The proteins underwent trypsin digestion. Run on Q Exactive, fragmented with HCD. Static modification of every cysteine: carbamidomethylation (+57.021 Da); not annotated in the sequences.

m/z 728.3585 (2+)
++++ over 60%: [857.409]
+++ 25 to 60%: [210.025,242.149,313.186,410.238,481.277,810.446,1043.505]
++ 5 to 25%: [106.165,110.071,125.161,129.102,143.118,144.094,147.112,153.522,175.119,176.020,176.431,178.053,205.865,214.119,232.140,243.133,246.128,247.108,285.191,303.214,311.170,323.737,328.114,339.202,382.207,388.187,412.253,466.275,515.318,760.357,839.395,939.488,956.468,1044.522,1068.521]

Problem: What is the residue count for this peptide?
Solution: Peptide length = 11 residues.

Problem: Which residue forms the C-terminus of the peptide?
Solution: Lysine (K)

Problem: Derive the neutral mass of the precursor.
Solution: First m/z − 1.00728, then × 2: 1454.702 Da.

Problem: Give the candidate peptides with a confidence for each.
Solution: (-17.03)-QYLEESEKYRK
How sure: 0.99

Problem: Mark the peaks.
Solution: 810.446 = y6+, 939.488 = y7+, 388.187 = b3+, 129.102 = y1-H2O+, 1068.521 = y8+, 466.275 = y3+, 303.214 = y2+, 247.108 = a2+, 147.112 = y1+
Looks chimeric with: VAAAVSVPPASSADGR, 2+, precursor 727.88. Ions: 175.119 = y1+, 232.140 = y2+, 242.149 = b3+, 313.186 = b4+, 412.253 = b5+, 760.357 = y8+, 857.409 = y9+, 1043.505 = y11+